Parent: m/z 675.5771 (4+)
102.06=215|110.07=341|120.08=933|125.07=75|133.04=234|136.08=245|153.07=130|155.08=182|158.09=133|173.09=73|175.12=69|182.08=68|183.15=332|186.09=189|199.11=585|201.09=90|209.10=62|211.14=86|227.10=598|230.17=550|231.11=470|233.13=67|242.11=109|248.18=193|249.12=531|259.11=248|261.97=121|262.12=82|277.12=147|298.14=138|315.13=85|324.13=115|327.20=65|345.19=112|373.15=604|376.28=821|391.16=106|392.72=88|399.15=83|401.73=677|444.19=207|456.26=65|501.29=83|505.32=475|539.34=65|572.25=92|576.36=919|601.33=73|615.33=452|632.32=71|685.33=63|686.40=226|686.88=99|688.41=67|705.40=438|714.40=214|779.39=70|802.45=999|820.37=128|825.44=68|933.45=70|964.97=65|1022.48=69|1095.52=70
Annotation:
376.28,y1 +K(tmt)
505.32,y2 +E
576.36,y3 +A
705.40,y4 +E
802.45,y5 +P
401.73,y5(2+)
277.12,b2 +EF
391.16,b3 +N
392.72,y5-18(2+)
259.11,b2-18
373.15,b3-18
444.19,b4-18
102.06,a1
249.12,a2
158.09,int(NA-28)
173.09,int(AE-28)
183.15,int(LP-28)
186.09,int(NA)
199.11,int(PE-28)
201.09,int(AE)
209.10,int(HA)
211.14,int(LP)
227.10,int(PE)
262.12,int(FN)
298.14,int(PEA)
315.13,int(NAE)
324.13,int(HAD)
110.07,imm(H)
120.08,imm(F)
133.04,imm(C(cam))
230.17,cleaved tag
Sequence: EFNAETFTFHADLC(cam)TLPEAEK(tmt), fairly high
Cleavages seen: 7 of 20; Protein's organism: Canis lupus; Observed mass: 2698.279 Da; Stretches of unproven order: E1-F2, A4-L16

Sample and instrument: This one is from Canis lupus familiaris. CSF proteins (35 µg) reduced, alkylated, acetone-precipitated, trypsin-digested, TMT sixplex labelled with pooled internal standard; nanoLC on 50 cm PepMap C18, 120 min gradient, Q Exactive Plus positive mode DDA Top8 with HCD. The sample: material: cerebrospinal fluid. Cleaved with trypsin. Run on Q Exactive Plus.